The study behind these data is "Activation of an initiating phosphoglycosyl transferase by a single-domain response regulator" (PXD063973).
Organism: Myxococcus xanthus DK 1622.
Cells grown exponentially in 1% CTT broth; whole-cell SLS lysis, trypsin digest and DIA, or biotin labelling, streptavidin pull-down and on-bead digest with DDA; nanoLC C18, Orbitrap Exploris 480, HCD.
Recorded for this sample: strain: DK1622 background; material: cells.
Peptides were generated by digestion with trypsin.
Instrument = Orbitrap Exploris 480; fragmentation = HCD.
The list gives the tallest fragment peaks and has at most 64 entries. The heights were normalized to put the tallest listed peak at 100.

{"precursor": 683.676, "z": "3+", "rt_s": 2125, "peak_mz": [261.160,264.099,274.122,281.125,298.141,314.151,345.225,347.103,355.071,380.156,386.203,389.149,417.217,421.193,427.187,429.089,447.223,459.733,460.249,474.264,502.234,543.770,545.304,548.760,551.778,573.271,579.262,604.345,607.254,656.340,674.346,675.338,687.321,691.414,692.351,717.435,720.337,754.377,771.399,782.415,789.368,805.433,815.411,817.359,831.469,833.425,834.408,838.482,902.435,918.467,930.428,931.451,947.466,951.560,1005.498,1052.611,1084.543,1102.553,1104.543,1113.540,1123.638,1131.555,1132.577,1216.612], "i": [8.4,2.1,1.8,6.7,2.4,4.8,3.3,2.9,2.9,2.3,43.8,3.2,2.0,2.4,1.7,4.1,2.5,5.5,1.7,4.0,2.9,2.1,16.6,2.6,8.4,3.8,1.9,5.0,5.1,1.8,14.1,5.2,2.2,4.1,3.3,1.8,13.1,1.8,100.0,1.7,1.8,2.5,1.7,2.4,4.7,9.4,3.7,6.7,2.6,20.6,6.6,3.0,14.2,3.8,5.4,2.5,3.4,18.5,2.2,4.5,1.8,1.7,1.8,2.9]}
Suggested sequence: LFADC(cam)LLNPSFPEAEVAR
ID confidence: high, 99%
Modified residues: carbamidomethylation on C5
Molecular formula: C92H141N23O28S
Calculated monoisotopic mass: 2048.0037 Da
Intensity explained: 75%
Backbone bonds with an ion: 13 of 17
Protein match: Peptidase, M16 (Pitrilysin) family (MXAN_1141, Q1DD72)
Species: Myxococcus xanthus
Precursor neutral mass: 2048.006 Da
Stretches of unproven order: L1-F2, A3-D4, V16-R18
Identified fragments:
* 261.160 = b2
* 274.122 = C(cam)L internal
* 298.141 = PEA internal
* 345.225 = y3
* 347.103 = ADC(cam) internal
* 386.203 = y7 2+
* 389.149 = DC(cam)L internal
* 447.223 = b4
* 459.733 = y8 2+
* 474.264 = y4
* 502.234 = DC(cam)LL internal
* 545.304 = y5
* 551.778 = y10 2+
* 579.262 = a5
* 607.254 = b5
* 656.340 = y6-H2O
* 674.346 = y6
* 720.337 = b6
* 754.377 = y7-NH3
* 771.399 = y7
* 805.433 = a7
* 815.411 = b7-H2O
* 833.425 = b7
* 918.467 = y8
* 947.466 = b8
* 1005.498 = y9
* 1084.543 = y10-H2O
* 1102.553 = y10
* 1113.540 = b10-H2O
* 1131.555 = b10